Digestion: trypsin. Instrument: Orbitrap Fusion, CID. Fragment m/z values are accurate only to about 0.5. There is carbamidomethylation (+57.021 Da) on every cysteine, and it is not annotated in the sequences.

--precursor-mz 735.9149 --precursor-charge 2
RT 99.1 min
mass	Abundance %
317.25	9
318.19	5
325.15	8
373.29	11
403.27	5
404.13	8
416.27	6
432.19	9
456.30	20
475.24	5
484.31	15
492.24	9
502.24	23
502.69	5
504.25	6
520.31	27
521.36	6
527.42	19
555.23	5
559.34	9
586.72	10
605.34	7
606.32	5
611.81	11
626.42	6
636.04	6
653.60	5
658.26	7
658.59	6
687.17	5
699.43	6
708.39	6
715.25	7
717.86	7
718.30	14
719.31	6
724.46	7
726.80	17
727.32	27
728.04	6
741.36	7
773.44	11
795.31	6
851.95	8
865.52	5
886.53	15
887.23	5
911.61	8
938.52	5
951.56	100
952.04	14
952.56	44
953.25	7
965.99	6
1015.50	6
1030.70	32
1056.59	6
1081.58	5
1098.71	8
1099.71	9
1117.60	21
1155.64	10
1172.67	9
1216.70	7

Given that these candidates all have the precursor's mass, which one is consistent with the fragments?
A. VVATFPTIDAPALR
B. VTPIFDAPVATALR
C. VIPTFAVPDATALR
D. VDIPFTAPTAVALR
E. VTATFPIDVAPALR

The answer is VTATFPIDVAPALR, option E. Matching the b and y ions to the spectrum gives 4 for A, 2 for B, 1 for C, 1 for D and 10 for E.

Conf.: very high
Peaks accounted for: y4 456.30, y5 +A 527.42, y6 +V 626.42, y9 +PID 951.56, y10 +F 1098.71, y12 2+ +AT 636.04, b4 373.29, b5 +F 520.31, b10 1015.50, y7-NH3 724.46, y10-NH3 1081.58, b5-H2O 502.24, a5 492.24, p-H2O 2+ 726.80, b5 13C 521.36